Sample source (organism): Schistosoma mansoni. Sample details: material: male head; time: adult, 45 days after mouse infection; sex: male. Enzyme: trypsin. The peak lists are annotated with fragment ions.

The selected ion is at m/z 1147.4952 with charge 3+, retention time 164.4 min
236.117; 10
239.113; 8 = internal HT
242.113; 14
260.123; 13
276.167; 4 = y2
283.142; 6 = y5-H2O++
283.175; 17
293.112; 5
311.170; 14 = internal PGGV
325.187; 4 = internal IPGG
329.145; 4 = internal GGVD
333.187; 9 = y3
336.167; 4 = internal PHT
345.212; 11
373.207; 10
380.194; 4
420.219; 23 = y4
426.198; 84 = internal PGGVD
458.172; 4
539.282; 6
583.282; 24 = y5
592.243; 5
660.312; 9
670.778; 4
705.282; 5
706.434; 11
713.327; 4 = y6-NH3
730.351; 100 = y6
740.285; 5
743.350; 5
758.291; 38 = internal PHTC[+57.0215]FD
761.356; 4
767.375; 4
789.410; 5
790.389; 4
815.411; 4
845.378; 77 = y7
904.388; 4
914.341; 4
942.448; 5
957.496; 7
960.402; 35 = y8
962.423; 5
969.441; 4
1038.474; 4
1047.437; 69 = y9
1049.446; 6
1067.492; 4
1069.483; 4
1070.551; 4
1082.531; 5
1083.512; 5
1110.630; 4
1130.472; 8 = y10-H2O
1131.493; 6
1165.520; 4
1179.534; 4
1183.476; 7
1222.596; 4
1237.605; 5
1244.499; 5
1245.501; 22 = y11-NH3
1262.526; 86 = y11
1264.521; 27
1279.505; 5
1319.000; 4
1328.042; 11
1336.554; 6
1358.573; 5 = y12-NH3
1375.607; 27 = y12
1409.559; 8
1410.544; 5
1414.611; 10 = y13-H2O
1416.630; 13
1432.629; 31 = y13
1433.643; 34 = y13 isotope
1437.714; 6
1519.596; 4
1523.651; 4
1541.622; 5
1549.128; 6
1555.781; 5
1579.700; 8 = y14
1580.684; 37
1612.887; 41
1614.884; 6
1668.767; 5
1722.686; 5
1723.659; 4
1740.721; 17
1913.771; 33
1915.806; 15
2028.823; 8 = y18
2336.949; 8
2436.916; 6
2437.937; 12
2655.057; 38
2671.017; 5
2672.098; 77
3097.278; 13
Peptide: MVIPGGVDPHTC[+57.0215]FDSSC[+57.0215]FGLNTSDDFYSGTR picked at isotope +1 (35%)
Observed mass: 3439.464 Da (M+1 peak)